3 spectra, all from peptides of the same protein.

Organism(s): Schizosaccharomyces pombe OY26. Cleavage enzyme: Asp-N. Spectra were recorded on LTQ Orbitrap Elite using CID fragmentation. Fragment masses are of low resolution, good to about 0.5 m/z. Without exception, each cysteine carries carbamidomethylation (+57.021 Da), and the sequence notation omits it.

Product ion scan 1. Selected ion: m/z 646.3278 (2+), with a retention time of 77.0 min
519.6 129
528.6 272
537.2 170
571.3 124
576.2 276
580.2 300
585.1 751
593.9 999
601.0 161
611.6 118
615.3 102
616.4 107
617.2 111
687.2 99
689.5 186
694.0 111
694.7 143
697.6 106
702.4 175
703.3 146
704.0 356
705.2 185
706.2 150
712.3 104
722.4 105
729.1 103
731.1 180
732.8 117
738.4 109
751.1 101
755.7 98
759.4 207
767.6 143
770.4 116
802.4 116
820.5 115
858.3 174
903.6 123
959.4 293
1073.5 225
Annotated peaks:
y(6): 689.5
y(7) +L: 802.4
y(8) +T: 903.6
b(7): 759.4
b(8) +V: 858.3
b(9) +T: 959.4
b(10) +N: 1073.5
b(11)^2 +L: 593.9
b(6)-18: 585.1
What it could be: {"DDSATLRVTNLS": 0.99}

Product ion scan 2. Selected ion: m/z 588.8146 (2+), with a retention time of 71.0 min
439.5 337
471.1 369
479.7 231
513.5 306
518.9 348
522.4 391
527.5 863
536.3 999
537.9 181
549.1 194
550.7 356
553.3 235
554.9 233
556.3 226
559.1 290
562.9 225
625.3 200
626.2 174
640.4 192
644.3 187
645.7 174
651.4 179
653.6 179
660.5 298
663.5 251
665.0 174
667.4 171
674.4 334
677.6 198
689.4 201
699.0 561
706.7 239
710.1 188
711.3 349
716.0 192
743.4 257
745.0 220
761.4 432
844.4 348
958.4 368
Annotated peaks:
y(6): 689.4
b(6): 644.3
b(7) +V: 743.4
b(8) +T: 844.4
b(9) +N: 958.4
b(10)^2 +L: 536.3
What it could be: {"DSATLRVTNLS": 0.99}

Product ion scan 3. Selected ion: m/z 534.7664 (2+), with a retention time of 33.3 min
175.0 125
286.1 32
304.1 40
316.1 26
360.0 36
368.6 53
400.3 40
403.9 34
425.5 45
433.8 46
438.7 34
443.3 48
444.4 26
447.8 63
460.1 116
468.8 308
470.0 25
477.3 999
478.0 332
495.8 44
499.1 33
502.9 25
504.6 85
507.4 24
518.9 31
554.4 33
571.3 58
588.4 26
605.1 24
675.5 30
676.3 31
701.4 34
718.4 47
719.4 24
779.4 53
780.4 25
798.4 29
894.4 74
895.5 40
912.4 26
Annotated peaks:
y(2) +ER: 304.1
y(3) +R: 460.1
y(4) +K: 588.4
y(6)^2 +MF: 433.8
y(7)^2 +S: 477.3
b(7): 894.4
y(3)-17: 443.3
y(4)-17: 571.3
y(5)-17: 718.4
b(3)-18: 316.1
y(1) or a(2): 175.0
y(5)-17 13C: 719.4
b(7) 13C: 895.5
What it could be: {"DSMFKRER": 0.99}

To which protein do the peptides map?
Eukaryotic translation initiation factor 3 subunit G (tif35, P78795).

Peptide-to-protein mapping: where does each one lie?
DSMFKRER (191-198), DDSATLRVTNLS (199-210), DSATLRVTNLS (200-210).

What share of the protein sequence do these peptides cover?
Coverage 7% (20/282 residues).